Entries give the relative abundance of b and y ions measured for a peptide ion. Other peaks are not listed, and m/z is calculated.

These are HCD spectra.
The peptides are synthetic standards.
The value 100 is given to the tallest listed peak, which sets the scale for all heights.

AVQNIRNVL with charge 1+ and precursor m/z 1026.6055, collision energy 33
	299.171 -> I=51 "b3"
	413.214 -> I=86 "b4"
	501.314 -> I=35 "y4"
	526.298 -> I=70 "b5"
	614.398 -> I=35 "y5"
	682.399 -> I=100 "b6"
	796.442 -> I=60 "b7"
	895.511 -> I=37 "b8"

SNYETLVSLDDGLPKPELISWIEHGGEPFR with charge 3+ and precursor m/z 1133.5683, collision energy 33
	175.119 -> I=29 "y1"
	202.082 -> I=100 "b2"
	365.146 -> I=39 "b3"
	400.196 -> I=9 "y7²⁺"
	419.240 -> I=45 "y3"
	494.188 -> I=22 "b4"
	548.283 -> I=6 "y4"
	595.236 -> I=29 "b5"
	605.304 -> I=17 "y5"
	657.815 -> I=8 "y11²⁺"
	662.326 -> I=51 "y6"
	708.320 -> I=27 "b6"
	799.385 -> I=50 "y7"
	807.388 -> I=15 "b7"
	883.947 -> I=68 "y15²⁺"
	928.427 -> I=45 "y8"
	996.521 -> I=85 "y17²⁺"
	1041.511 -> I=30 "y9"
	1053.062 -> I=9 "y18²⁺"
	1081.573 -> I=58 "y19²⁺"
	1139.087 -> I=33 "y20²⁺"
	1196.600 -> I=24 "y21²⁺"
	1227.591 -> I=21 "y10"
	1253.142 -> I=25 "y22²⁺"
	1296.658 -> I=93 "y23²⁺"
	1314.623 -> I=46 "y11"
	1346.193 -> I=48 "y24²⁺"
	1402.734 -> I=21 "y25²⁺"
	1427.707 -> I=16 "y12"
	1453.258 -> I=23 "y26²⁺"
	1766.886 -> I=38 "y15"
	1992.034 -> I=16 "y17"

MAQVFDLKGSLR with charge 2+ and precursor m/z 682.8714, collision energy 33
	175.119 -> I=9 "y1"
	203.085 -> I=13 "b2"
	288.203 -> I=2 "y2"
	331.143 -> I=58 "b3"
	337.221 -> I=3 "y6²⁺"
	375.235 -> I=1 "y3"
	430.212 -> I=9 "b4"
	432.257 -> I=26 "y4"
	468.269 -> I=12 "y8²⁺"
	517.803 -> I=10 "y9²⁺"
	560.352 -> I=21 "y5"
	577.280 -> I=1 "b5"
	581.833 -> I=12 "y10²⁺"
	617.351 -> I=18 "y11²⁺"
	673.436 -> I=34 "y6"
	692.307 -> I=2 "b6"
	788.462 -> I=39 "y7"
	935.531 -> I=100 "y8"
	1034.599 -> I=45 "y9"
	1162.658 -> I=11 "y10"
	1233.695 -> I=5 "y11"

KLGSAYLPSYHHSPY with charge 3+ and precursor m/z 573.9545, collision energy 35
	182.081 -> I=22 "y1"
	242.186 -> I=8 "b2"
	279.134 -> I=100 "y2"
	299.208 -> I=3 "b3"
	320.646 -> I=1 "y5²⁺"
	366.166 -> I=15 "y3"
	386.240 -> I=3 "b4"
	402.177 -> I=4 "y6²⁺"
	445.693 -> I=2 "y7²⁺"
	457.277 -> I=34 "b5"
	494.220 -> I=39 "y8²⁺"
	503.225 -> I=20 "y4"
	550.762 -> I=4 "y9²⁺"
	609.319 -> I=3 "b11²⁺"
	620.340 -> I=99 "b6"
	640.284 -> I=12 "y5"
	677.849 -> I=4 "b12²⁺"
	711.328 -> I=2 "y12²⁺"
	721.365 -> I=8 "b13²⁺"
	733.424 -> I=33 "b7"
	796.381 -> I=2 "y14²⁺"
	803.347 -> I=6 "y6"
	890.379 -> I=10 "y7"
	917.509 -> I=2 "b9"
	987.432 -> I=40 "y8"
	1080.572 -> I=2 "b10"
	1100.516 -> I=3 "y9"
	1217.631 -> I=4 "b11"

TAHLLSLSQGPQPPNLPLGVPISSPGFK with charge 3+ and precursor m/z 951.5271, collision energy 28
	147.113 -> I=1 "y1"
	294.181 -> I=1 "y2"
	310.151 -> I=5 "b3"
	416.732 -> I=5 "y8²⁺"
	423.235 -> I=9 "b4"
	448.255 -> I=10 "y4"
	504.777 -> I=1 "b10²⁺"
	535.287 -> I=3 "y5"
	536.319 -> I=9 "b5"
	553.304 -> I=1 "b11²⁺"
	599.845 -> I=9 "y12²⁺"
	617.333 -> I=4 "b12²⁺"
	622.320 -> I=5 "y6"
	623.351 -> I=5 "b6"
	656.387 -> I=2 "y13²⁺"
	665.859 -> I=3 "b13²⁺"
	714.386 -> I=1 "b14²⁺"
	735.404 -> I=1 "y7"
	736.435 -> I=6 "b7"
	761.935 -> I=1 "y15²⁺"
	771.407 -> I=4 "b15²⁺"
	810.461 -> I=100 "y16²⁺"
	823.467 -> I=5 "b8"
	827.949 -> I=16 "b16²⁺"
	832.456 -> I=41 "y8"
	876.476 -> I=1 "b17²⁺"
	923.017 -> I=2 "y18²⁺"
	931.525 -> I=3 "y9"
	933.018 -> I=1 "b18²⁺"
	951.526 -> I=27 "b9"
	951.528 -> I=27 "y19²⁺"
	961.528 -> I=2 "b19²⁺"
	988.546 -> I=10 "y10"
	1008.547 -> I=10 "b10"
	1011.063 -> I=2 "b20²⁺"
	1059.073 -> I=1 "y21²⁺"
	1059.589 -> I=1 "b21²⁺"
	1101.630 -> I=3 "y11"
	1105.600 -> I=1 "b11"
	1198.683 -> I=40 "y12"
	1233.659 -> I=34 "b12"
	1311.767 -> I=2 "y13"
	1425.810 -> I=1 "y14"
	1522.863 -> I=5 "y15"
	1541.807 -> I=1 "b15"
	1619.916 -> I=5 "y16"
	1654.891 -> I=4 "b16"

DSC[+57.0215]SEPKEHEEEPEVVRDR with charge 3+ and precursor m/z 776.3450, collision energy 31
	175.119 -> I=27 "y1"
	203.066 -> I=5 "b2"
	290.146 -> I=3 "y2"
	322.696 -> I=6 "y5²⁺"
	363.097 -> I=10 "b3"
	435.743 -> I=34 "y7²⁺"
	450.129 -> I=3 "b4"
	500.265 -> I=9 "y8²⁺"
	564.786 -> I=8 "y9²⁺"
	579.172 -> I=2 "b5"
	600.235 -> I=2 "b10²⁺"
	629.307 -> I=6 "y10²⁺"
	644.384 -> I=1 "y5"
	664.757 -> I=2 "b11²⁺"
	697.837 -> I=19 "y11²⁺"
	729.278 -> I=3 "b12²⁺"
	762.358 -> I=14 "y12²⁺"
	773.426 -> I=1 "y6"
	826.405 -> I=5 "y13²⁺"
	870.479 -> I=8 "y7"
	874.932 -> I=100 "y14²⁺"
	933.362 -> I=3 "b8"
	939.453 -> I=9 "y15²⁺"
	982.969 -> I=28 "y16²⁺"
	999.522 -> I=1 "y8"
	1019.445 -> I=2 "b17²⁺"
	1062.984 -> I=7 "y17²⁺"
	1070.421 -> I=1 "b9"
	1076.958 -> I=8 "b18²⁺"
	1128.564 -> I=1 "y9"
	1199.463 -> I=2 "b10"
	1328.506 -> I=3 "b11"
	1457.549 -> I=4 "b12"

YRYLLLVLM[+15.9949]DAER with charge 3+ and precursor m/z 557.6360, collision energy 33
	175.119 -> I=16 "y1"
	298.663 -> I=1 "b4²⁺"
	304.162 -> I=4 "y2"
	319.134 -> I=5 "y5²⁺"
	320.172 -> I=3 "b2"
	355.205 -> I=4 "b5²⁺"
	375.199 -> I=25 "y3"
	375.676 -> I=18 "y6²⁺"
	411.747 -> I=5 "b6²⁺"
	425.210 -> I=2 "y7²⁺"
	461.281 -> I=1 "b7²⁺"
	481.752 -> I=1 "y8²⁺"
	483.235 -> I=4 "b3"
	490.226 -> I=47 "y4"
	596.319 -> I=21 "b4"
	637.261 -> I=67 "y5"
	709.403 -> I=75 "b5"
	750.345 -> I=63 "y6"
	822.487 -> I=100 "b6"
	849.413 -> I=21 "y7"
	921.556 -> I=55 "b7"
	962.498 -> I=4 "y8"
	1034.640 -> I=6 "b8"

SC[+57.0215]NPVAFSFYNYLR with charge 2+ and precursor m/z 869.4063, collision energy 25
	175.119 -> I=8 "y1"
	248.070 -> I=52 "b2"
	288.203 -> I=4 "y2"
	362.113 -> I=25 "b3"
	451.266 -> I=7 "y3"
	459.166 -> I=10 "b4"
	558.234 -> I=11 "b5"
	565.309 -> I=10 "y4"
	629.271 -> I=18 "b6"
	688.854 -> I=39 "y11²⁺"
	728.373 -> I=15 "y5"
	745.875 -> I=21 "y12²⁺"
	776.340 -> I=10 "b7"
	825.890 -> I=1 "y13²⁺"
	863.372 -> I=3 "b8"
	875.441 -> I=22 "y6"
	962.473 -> I=63 "y7"
	1109.542 -> I=83 "y8"
	1173.503 -> I=2 "b10"
	1180.579 -> I=76 "y9"
	1279.647 -> I=14 "y10"
	1376.700 -> I=100 "y11"
	1490.743 -> I=22 "y12"

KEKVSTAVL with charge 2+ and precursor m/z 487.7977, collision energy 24
	132.102 -> I=14 "y1"
	231.170 -> I=17 "y2"
	258.145 -> I=1 "b2"
	302.207 -> I=1 "y3"
	337.198 -> I=1 "b6²⁺"
	372.716 -> I=14 "b7²⁺"
	386.240 -> I=3 "b3"
	403.255 -> I=1 "y4"
	422.250 -> I=100 "b8²⁺"
	485.308 -> I=5 "b4"
	490.287 -> I=1 "y5"
	572.340 -> I=2 "b5"
	589.356 -> I=1 "y6"
	673.388 -> I=2 "b6"
	717.451 -> I=2 "y7"
	744.425 -> I=20 "b7"
	843.493 -> I=12 "b8"
	846.493 -> I=5 "y8"

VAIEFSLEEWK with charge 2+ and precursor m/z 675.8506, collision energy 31
	147.113 -> I=19 "y1"
	171.113 -> I=69 "b2"
	284.197 -> I=30 "b3"
	333.192 -> I=29 "y2"
	413.239 -> I=13 "b4"
	462.235 -> I=13 "y3"
	469.735 -> I=4 "y7²⁺"
	591.277 -> I=17 "y4"
	704.361 -> I=18 "y5"
	791.393 -> I=51 "y6"
	889.467 -> I=6 "b8"
	938.462 -> I=100 "y7"
	1067.504 -> I=84 "y8"
	1180.589 -> I=40 "y9"
	1251.626 -> I=19 "y10"